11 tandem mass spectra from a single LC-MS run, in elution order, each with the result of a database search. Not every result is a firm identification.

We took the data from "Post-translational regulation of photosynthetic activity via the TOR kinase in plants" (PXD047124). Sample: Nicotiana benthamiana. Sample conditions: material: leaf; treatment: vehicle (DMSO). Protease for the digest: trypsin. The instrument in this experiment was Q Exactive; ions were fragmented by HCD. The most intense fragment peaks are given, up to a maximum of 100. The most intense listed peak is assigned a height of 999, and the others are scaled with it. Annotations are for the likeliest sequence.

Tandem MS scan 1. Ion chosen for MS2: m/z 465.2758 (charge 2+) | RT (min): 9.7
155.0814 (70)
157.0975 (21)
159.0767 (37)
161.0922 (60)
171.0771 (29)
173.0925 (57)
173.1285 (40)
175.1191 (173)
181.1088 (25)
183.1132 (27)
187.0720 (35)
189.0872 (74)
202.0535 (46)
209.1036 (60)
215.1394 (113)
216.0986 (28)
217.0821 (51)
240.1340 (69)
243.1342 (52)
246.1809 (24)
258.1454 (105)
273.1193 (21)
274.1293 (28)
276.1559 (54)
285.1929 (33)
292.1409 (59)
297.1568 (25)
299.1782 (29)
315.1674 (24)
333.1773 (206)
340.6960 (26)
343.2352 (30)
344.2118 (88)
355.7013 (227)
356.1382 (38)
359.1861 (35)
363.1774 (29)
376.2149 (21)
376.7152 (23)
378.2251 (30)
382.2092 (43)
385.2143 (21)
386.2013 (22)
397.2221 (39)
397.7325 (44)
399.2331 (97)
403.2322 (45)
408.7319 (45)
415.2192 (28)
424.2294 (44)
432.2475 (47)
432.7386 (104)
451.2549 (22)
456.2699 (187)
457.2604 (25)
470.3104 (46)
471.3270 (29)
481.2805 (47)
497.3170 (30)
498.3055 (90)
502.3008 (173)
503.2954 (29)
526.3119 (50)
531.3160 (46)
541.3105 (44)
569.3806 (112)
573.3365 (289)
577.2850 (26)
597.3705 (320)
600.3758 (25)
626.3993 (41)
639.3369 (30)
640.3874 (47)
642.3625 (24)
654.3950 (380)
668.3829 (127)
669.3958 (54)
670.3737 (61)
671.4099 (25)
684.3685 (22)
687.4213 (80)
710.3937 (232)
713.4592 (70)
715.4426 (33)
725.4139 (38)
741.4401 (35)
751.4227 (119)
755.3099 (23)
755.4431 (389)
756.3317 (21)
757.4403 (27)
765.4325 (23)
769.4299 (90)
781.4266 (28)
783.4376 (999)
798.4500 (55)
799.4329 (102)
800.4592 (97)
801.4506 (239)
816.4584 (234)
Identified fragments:
276.16,y2+
333.18,y3+
432.25,y4+
531.32,y5+
687.42,y6+
344.21,y6++
816.46,y7+
408.73,y7++
243.13,b2+
399.23,b3+
498.31,b4+
597.37,b5+
654.40,b6+
783.44,b7+
258.15,y2-H2O+
315.17,y3-H2O+
415.22,y4-NH3+
798.45,y7-H2O+
799.43,y7-NH3+
382.21,b3-NH3+
481.28,b4-NH3+
765.43,b7-H2O+
215.14,a2+
470.31,a4+
569.38,a5+
626.40,a6+
755.44,a7+
456.27,prec-H2O++
157.10,int. VG
159.08,int. GE-CO
187.07,int. GE
Top hit: IERVVGEK
How sure: confident, 99%
Molecular formula: C40H72N12O13
Backbone bonds with an ion: 7 of 7
Observed mass: 928.537 Da
Likely co-fragmented peptide: AM(ox)HAVIDR/2 at m/z 464.74, with y1+ 175.12, b3+ 356.14, y3+ 403.23, y4+ 502.30, y5+ 573.34, y6+ 710.39

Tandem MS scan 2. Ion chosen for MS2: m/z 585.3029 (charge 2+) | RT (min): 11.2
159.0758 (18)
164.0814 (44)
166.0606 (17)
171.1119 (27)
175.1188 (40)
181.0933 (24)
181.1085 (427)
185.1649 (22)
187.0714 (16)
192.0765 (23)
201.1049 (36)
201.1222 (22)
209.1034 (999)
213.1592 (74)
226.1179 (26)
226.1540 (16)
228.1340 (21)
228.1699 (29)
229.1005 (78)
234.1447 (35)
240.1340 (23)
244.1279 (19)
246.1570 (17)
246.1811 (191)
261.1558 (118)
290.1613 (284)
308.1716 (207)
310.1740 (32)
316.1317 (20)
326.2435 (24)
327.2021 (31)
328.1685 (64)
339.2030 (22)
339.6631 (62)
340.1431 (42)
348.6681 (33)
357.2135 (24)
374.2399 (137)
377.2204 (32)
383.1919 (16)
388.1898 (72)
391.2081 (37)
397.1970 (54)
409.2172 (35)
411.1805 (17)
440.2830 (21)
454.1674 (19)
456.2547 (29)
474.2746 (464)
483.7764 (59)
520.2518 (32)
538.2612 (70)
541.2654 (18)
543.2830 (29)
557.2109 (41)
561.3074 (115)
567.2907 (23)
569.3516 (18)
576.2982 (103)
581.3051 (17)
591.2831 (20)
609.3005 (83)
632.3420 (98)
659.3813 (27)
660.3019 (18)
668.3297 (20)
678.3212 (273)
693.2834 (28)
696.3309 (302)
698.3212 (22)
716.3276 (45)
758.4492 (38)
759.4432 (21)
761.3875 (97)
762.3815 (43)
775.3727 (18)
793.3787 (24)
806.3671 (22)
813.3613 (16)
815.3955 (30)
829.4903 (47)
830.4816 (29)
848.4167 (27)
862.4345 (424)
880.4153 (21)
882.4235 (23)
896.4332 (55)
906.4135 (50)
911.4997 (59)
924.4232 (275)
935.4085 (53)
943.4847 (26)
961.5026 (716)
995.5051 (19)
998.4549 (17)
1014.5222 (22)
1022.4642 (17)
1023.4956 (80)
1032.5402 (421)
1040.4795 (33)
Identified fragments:
175.12,y1+
538.26,y4+
609.30,y5+
696.33,y6+
348.67,y6++
474.27,b4+
561.31,b5+
632.34,b6+
848.42,b8+
520.25,y4-H2O+
591.28,y5-H2O+
678.32,y6-H2O+
339.66,y6-H2O++
1023.50,y9-H2O+
576.30,prec-H2O++
357.21,int. VVSA
Top hit: KM(ox)VVSASEFR
How sure: likely, 70%
Runners-up: KM(ox)VVSAESFR [unlikely, 20%]
These differ by one swap of neighbours.
Observed mass: 1168.591 Da

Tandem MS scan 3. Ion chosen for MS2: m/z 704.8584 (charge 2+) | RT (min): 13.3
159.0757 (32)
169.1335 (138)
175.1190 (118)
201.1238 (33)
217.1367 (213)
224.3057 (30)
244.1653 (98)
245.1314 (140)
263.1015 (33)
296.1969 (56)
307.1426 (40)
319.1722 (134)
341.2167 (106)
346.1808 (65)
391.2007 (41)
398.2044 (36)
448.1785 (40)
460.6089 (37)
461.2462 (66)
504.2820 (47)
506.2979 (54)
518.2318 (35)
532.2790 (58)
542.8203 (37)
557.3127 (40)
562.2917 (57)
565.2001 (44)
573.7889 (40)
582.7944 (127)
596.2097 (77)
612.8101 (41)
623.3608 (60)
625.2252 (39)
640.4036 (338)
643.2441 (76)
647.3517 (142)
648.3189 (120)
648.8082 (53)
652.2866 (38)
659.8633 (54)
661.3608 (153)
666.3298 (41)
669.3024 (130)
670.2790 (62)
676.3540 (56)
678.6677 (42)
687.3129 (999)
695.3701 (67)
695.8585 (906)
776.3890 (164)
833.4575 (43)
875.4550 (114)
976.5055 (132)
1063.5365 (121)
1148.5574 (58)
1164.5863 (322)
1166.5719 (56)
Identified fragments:
175.12,y1+
319.17,y3+
562.29,y5+
661.36,y6+
776.39,y7+
875.46,y8+
976.51,y9+
1063.54,y10+
532.28,y10++
1164.59,y11+
582.79,y11++
648.32,y12++
245.13,b2+
346.18,b3+
573.79,y11-H2O++
217.14,a2+
695.86,prec-H2O++
201.12,int. TV
Top hit: IMTSTVDVKDGSR
How sure: confident, 99%
Molecular formula: C57H101N17O22S
Backbone bonds with an ion: 10 of 12
Protein: Uncharacterized protein At2g34160-like isoform X1 (LOC104228048, A0A1U7WN78)
Location: 81-93
Observed mass: 1407.702 Da

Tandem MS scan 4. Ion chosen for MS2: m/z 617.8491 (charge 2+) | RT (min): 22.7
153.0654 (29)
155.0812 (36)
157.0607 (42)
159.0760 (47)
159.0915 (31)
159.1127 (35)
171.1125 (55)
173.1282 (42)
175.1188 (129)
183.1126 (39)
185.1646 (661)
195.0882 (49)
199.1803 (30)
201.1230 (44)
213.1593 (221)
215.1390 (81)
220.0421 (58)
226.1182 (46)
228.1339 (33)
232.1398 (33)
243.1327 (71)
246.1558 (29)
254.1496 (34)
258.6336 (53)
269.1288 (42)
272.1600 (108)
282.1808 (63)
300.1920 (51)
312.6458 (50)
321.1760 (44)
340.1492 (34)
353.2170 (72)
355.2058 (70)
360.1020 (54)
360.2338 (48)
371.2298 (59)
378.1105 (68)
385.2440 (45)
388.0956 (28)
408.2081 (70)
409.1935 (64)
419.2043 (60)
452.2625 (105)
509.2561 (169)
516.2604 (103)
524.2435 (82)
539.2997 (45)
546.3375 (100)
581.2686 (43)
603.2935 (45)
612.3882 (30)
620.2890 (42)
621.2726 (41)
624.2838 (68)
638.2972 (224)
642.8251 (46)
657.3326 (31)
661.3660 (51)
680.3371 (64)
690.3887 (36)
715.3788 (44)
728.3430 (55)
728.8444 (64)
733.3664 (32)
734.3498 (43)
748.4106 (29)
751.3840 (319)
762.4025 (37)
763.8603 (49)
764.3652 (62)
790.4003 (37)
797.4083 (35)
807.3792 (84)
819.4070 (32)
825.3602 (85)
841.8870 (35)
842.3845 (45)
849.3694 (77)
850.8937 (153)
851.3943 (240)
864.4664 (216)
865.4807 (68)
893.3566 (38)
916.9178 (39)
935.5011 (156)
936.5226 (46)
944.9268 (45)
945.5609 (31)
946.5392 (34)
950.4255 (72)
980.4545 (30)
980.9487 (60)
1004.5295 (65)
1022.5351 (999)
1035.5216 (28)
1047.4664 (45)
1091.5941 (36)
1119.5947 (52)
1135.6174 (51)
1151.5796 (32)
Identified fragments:
321.18,y3+
408.21,y4+
509.26,y5+
638.30,y6+
751.38,y7+
864.47,y8+
935.50,y9+
1022.54,y10+
1135.62,y11+
213.16,b2+
300.19,b3+
371.23,b4+
620.29,y6-H2O+
621.27,y6-NH3+
733.37,y7-H2O+
734.35,y7-NH3+
1004.53,y10-H2O+
282.18,b3-H2O+
353.22,b4-H2O+
185.16,a2+
159.08,int. SA
173.13,int. IS-CO
183.11,int. IS-H2O
201.12,int. IS
215.14,int. LE-CO
243.13,int. LE
254.15,int. ISA-H2O
272.16,int. ISA
385.24,int. ISAL
Top hit: VISALLETSSSK
How sure: confident, 99%
Molecular formula: C53H95N13O20
Backbone bonds with an ion: 9 of 11
Observed mass: 1233.684 Da

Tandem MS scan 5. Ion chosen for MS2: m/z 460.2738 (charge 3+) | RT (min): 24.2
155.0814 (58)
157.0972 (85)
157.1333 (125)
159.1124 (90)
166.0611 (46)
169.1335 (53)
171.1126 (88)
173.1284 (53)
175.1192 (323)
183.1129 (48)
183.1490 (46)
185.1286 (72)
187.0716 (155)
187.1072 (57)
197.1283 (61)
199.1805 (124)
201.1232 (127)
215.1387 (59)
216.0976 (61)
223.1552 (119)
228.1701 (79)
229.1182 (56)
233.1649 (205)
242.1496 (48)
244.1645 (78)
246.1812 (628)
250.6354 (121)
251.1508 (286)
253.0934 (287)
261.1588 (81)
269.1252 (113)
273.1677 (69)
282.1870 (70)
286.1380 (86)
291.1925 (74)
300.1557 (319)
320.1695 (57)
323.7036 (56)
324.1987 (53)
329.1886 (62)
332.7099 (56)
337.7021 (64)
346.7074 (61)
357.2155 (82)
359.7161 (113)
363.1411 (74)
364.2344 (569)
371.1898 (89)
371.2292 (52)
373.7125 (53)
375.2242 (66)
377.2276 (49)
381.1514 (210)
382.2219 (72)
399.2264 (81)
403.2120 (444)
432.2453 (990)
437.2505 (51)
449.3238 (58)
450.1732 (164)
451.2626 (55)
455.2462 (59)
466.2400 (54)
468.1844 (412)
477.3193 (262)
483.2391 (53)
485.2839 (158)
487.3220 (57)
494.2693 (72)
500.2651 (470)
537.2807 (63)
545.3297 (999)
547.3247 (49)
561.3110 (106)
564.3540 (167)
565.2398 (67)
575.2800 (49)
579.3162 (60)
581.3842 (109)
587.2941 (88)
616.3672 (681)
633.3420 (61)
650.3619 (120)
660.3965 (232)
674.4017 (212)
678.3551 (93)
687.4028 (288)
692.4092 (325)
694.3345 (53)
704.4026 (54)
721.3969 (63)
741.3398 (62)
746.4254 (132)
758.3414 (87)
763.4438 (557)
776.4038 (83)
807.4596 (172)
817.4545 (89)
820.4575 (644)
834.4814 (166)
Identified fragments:
246.18,y2+
375.22,y3+
432.25,y4+
545.33,y5+
273.17,y5++
616.37,y6+
687.40,y7+
364.23,b3+
477.32,b4+
564.35,b5+
692.41,b6+
346.71,b6++
763.44,b7+
834.48,b8+
228.17,y2-H2O+
357.22,y3-H2O+
399.23,y8-H2O++
674.40,b6-H2O+
337.70,b6-H2O++
746.43,b7-NH3+
373.71,b7-NH3++
817.45,b8-NH3+
199.18,a2+
449.32,a4+
157.13,int. AL-CO
171.11,int. LG
173.13,int. IS-CO
183.11,int. IS-H2O
185.13,int. AL
187.07,int. GE
201.12,int. IS
216.10,int. SQ
223.16,int. IH-CO
229.12,int. EV
242.15,int. ALG
251.15,int. IH
286.14,int. GEV
300.16,int. LGE
371.19,int. ALGE
466.24,int. HISQ
Top hit: LIHISQAALGEVK
How sure: confident, 99%
Molecular formula: C62H107N17O18
Backbone bonds with an ion: 9 of 12
Observed mass: 1377.800 Da

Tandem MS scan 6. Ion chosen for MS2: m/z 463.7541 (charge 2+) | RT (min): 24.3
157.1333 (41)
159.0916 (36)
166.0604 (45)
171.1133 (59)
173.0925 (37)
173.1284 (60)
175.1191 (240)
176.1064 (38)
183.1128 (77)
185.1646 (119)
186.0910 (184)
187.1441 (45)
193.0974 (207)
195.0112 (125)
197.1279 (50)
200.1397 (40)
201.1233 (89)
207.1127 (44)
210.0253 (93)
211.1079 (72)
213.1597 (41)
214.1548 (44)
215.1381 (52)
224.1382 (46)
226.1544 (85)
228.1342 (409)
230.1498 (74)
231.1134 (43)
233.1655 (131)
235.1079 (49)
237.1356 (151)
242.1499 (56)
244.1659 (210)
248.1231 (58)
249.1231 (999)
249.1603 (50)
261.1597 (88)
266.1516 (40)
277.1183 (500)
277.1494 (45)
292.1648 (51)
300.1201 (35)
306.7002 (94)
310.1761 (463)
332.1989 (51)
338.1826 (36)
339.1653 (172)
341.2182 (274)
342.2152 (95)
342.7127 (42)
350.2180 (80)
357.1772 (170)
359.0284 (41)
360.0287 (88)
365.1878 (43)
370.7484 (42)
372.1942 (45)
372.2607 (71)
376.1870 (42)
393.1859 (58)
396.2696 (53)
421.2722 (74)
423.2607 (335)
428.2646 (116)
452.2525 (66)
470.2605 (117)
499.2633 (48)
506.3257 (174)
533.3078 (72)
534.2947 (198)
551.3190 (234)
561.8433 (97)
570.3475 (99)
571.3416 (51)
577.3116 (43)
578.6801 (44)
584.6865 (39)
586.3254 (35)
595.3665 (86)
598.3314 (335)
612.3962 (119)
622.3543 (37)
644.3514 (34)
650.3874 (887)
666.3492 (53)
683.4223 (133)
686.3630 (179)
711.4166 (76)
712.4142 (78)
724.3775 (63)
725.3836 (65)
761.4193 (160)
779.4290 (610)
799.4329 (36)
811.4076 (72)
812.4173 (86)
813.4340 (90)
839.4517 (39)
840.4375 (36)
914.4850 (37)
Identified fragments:
310.18,y2+
423.26,y3+
551.32,y4+
650.39,y5+
779.43,y6+
277.12,b2+
376.19,b3+
292.16,y2-H2O+
533.31,y4-H2O+
534.29,y4-NH3+
761.42,y6-H2O+
249.12,a2+
339.17,int. EVQ-H2O
341.22,int. VQL
357.18,int. EVQ
470.26,int. EVQL
Top hit: FEVQLYK
How sure: confident, 99%
Molecular formula: C45H67N9O12
Backbone bonds with an ion: 5 of 6
Observed mass: 925.494 Da

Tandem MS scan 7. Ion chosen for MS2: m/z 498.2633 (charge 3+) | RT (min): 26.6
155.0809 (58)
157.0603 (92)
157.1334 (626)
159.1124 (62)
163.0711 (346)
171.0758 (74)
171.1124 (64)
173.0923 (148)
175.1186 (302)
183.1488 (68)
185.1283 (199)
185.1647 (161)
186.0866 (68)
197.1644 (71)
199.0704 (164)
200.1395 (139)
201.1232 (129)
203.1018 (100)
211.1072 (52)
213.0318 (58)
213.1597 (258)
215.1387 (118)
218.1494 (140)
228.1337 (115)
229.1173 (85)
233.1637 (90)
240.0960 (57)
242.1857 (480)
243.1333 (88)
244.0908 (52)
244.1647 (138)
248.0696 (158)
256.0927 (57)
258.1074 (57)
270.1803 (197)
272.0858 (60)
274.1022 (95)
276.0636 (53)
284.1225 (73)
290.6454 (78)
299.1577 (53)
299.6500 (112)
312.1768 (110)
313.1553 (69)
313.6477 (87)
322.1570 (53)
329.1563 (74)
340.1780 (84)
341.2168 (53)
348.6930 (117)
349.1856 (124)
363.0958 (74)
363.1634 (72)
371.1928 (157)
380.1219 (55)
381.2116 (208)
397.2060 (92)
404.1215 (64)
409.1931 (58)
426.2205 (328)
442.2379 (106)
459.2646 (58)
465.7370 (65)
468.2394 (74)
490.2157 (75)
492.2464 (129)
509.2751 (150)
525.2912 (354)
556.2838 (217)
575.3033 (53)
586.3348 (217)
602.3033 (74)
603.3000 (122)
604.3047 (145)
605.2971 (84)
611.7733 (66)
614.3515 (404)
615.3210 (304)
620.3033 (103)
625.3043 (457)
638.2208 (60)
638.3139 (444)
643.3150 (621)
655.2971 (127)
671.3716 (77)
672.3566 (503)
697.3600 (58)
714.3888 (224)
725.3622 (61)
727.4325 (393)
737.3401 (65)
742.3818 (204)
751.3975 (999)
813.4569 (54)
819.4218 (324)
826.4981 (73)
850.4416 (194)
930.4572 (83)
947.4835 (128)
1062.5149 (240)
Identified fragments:
218.15,y2+
381.21,y3+
509.28,y4+
638.31,y5+
751.40,y6+
329.16,b3+
442.24,b4+
556.28,b5+
643.32,b6+
322.16,b6++
742.38,b7+
200.14,y2-H2O+
201.12,y2-NH3+
492.25,y4-NH3+
620.30,y5-H2O+
625.30,b6-H2O+
313.16,b6-H2O++
313.65,b6-NH3++
725.36,b7-NH3+
615.32,a6+
714.39,a7+
363.16,int. QYA
371.19,int. LEQ
Top hit: GRDINSVLEQYAK
How sure: confident, 99%
Molecular formula: C64H105N19O22
Backbone bonds with an ion: 9 of 12
Observed mass: 1491.768 Da

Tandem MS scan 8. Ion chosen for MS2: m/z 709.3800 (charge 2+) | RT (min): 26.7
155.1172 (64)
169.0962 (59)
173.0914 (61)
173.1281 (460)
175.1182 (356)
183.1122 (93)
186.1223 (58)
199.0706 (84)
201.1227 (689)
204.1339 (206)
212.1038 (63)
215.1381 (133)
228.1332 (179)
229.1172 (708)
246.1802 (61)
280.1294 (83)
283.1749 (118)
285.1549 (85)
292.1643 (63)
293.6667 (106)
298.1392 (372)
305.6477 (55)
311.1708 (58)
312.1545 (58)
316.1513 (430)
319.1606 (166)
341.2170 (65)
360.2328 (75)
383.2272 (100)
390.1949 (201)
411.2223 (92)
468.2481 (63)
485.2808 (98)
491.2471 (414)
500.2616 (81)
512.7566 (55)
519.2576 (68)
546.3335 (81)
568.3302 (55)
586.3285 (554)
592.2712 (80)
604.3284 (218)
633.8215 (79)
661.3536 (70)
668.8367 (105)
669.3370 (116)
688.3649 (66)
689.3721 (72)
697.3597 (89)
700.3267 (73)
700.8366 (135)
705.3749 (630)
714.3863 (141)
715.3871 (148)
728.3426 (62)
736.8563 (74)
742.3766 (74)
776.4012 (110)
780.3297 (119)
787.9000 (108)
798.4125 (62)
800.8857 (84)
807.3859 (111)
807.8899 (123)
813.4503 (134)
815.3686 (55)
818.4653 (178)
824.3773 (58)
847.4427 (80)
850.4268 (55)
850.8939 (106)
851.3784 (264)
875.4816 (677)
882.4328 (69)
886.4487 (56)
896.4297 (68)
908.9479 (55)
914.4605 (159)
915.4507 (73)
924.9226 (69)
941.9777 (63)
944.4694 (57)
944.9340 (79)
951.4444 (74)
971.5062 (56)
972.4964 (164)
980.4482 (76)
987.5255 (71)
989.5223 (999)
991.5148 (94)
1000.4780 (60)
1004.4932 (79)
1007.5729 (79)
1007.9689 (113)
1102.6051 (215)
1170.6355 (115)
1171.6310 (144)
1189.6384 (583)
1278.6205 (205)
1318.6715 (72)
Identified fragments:
204.13,y2+
319.16,y3+
390.19,y4+
491.25,y5+
604.33,y6+
705.37,y7+
818.47,y8+
875.48,y9+
989.52,y10+
1102.61,y11+
1189.64,y12+
1318.67,y13+
229.12,b2+
316.15,b3+
186.12,y2-H2O+
971.51,y10-H2O+
972.50,y10-NH3+
1171.63,y12-H2O+
298.14,b3-H2O+
411.22,b4-H2O+
201.12,a2+
173.09,int. TA
215.14,int. LT
228.13,int. IN
285.15,int. ING
Top hit: VESINGLTLTADGK
How sure: confident, 99%
Molecular formula: C60H104N16O23
Backbone bonds with an ion: 12 of 13
Observed mass: 1416.745 Da

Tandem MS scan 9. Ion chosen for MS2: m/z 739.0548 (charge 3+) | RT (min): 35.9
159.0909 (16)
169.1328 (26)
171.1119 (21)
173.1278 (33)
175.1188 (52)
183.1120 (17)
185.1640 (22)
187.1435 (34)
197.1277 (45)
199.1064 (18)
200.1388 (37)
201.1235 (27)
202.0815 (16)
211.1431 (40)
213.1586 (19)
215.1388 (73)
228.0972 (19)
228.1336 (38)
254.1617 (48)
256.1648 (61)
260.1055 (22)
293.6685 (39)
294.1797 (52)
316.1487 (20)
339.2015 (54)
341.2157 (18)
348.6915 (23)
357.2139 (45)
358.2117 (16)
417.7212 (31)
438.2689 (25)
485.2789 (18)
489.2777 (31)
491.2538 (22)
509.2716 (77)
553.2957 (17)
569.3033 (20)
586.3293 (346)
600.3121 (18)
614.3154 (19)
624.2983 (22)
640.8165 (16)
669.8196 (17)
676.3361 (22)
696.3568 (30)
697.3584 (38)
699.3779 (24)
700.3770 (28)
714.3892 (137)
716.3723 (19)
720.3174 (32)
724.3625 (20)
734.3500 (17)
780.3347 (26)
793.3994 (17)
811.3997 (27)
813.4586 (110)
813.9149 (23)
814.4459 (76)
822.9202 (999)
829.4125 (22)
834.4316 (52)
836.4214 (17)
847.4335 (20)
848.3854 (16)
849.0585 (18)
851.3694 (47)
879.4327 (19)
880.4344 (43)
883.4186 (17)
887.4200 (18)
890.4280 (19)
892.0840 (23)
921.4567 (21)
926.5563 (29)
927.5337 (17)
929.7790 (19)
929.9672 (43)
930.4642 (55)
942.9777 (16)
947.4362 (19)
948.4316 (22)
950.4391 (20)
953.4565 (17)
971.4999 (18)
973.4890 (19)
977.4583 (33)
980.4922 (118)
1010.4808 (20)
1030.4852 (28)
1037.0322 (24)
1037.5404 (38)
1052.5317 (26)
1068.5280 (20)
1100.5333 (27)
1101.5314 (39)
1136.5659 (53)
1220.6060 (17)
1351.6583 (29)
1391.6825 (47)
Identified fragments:
294.18,y2+
183.11,y3++
509.27,y5+
624.30,y6+
834.43,y8+
417.72,y8++
921.46,y9+
1068.53,y10+
1391.68,y13+
822.92,y15++
880.43,y16++
929.97,y17++
980.49,y18++
1037.03,y19++
256.16,b3+
357.21,b4+
491.25,y5-H2O+
813.91,y15-H2O++
339.20,b4-H2O+
438.27,b5-H2O+
553.30,b6-H2O+
173.13,int. TV-CO
187.14,int. LT-CO
197.13,int. LT-H2O
201.12,int. TV
211.14,int. PL
215.14,int. LT
254.16,int. PR
316.15,int. TVD
930.46,y17++ 13C
1037.54,y19++ 13C
Top hit: AALTVDPRPPEFSPLDSGAFK
How sure: confident, 99%
Molecular formula: C101H155N25O31
Backbone bonds with an ion: 13 of 20
Observed mass: 2214.143 Da

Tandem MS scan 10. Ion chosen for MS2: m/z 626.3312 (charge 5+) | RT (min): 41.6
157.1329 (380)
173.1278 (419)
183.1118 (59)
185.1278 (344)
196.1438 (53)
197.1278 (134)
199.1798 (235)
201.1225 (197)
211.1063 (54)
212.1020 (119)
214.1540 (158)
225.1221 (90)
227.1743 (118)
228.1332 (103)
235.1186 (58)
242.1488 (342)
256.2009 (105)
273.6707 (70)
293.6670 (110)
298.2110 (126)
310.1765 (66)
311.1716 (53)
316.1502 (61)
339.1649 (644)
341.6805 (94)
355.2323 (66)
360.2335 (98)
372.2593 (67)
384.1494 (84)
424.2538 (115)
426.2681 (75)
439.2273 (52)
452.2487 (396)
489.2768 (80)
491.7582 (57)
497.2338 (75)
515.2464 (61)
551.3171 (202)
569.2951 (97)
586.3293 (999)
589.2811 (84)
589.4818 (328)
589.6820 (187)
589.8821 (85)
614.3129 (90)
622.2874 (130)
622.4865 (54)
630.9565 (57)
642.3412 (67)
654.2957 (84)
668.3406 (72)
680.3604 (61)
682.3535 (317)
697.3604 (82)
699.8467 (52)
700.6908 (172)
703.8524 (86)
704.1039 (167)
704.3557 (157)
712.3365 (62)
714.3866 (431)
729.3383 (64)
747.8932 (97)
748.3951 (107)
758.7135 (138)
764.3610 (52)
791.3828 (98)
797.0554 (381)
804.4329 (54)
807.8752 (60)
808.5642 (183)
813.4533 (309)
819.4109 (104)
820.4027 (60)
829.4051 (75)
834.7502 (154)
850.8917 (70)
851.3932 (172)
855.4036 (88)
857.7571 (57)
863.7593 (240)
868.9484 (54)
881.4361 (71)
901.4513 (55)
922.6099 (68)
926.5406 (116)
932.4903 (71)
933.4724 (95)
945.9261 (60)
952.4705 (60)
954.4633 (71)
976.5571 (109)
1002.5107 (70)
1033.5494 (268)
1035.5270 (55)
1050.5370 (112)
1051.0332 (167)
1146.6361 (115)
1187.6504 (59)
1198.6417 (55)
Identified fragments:
310.18,y2+
682.35,y5+
341.68,y5++
819.41,y6+
932.49,y7+
1033.55,y8+
1146.64,y9+
642.34,y10++
747.89,y12++
804.43,y13++
868.95,y14++
933.47,y15++
668.34,y16+++
1050.54,y17++
700.69,y17+++
758.71,y19+++
797.06,y20+++
834.75,y21+++
863.76,y22+++
901.45,y23+++
185.13,b2+
298.21,b3+
426.27,b4+
211.11,y3-NH3++
157.13,a2+
316.15,int. SLD
355.23,int. LIQ
748.40,y12++ 13C
1051.03,y17++ 13C
Top hit: ALIQISLDSSPHEELPNHLTLHPFQYK
How sure: confident, 99%
Molecular formula: C143H219N37O42
Backbone bonds with an ion: 20 of 26
Protein: Small ribosomal subunit protein uS4c (rps4, Q3C1H5)
Location: 146-172
Observed mass: 3126.620 Da

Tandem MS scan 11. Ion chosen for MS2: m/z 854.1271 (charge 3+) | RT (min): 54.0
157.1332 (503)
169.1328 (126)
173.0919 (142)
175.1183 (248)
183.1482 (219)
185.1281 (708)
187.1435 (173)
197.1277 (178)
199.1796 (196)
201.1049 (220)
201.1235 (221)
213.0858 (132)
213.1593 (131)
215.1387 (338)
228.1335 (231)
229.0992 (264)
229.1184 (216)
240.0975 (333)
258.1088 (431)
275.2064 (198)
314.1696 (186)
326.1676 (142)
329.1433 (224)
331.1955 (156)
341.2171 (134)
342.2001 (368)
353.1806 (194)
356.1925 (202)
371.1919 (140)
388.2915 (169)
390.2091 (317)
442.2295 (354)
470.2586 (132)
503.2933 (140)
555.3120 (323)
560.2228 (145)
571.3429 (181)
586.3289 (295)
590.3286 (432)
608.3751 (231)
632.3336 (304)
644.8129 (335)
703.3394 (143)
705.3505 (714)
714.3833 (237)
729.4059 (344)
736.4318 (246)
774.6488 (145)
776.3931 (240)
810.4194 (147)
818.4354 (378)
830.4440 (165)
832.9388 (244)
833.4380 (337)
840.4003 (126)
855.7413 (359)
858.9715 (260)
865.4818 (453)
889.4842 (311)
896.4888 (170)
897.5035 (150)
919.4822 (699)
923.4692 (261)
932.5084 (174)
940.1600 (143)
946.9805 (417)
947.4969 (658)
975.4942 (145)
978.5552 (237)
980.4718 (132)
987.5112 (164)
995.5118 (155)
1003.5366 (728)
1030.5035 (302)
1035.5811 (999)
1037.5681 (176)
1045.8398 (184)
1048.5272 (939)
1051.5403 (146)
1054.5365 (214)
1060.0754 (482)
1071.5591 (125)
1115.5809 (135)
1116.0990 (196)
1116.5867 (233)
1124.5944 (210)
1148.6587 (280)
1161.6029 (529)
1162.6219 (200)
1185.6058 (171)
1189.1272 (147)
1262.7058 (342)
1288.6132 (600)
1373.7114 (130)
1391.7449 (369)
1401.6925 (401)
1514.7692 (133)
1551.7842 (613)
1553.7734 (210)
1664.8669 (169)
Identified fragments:
275.21,y2+
388.29,y3+
608.38,y5+
736.43,y6+
865.48,y7+
978.56,y8+
1035.58,y9+
1148.66,y10+
1262.71,y11+
1391.74,y12+
1551.78,y13+
776.39,y13++
1664.87,y14+
832.94,y14++
889.48,y15++
946.98,y16++
1003.54,y17++
1060.08,y18++
185.13,b2+
314.17,b3+
442.23,b4+
555.31,b5+
1115.58,y19-NH3++
157.13,a2+
329.14,int. AEQ
342.20,int. LLD
353.18,int. EQL-H2O
371.19,int. EQL
470.26,int. QLLD
833.44,y14++ 13C
Top hit: LAEQLLDLLC(cam)ENLGLEQGYLKK
How sure: confident, 99%
Molecular formula: C114H190N28O36S
Backbone bonds with an ion: 18 of 21
Observed mass: 2559.359 Da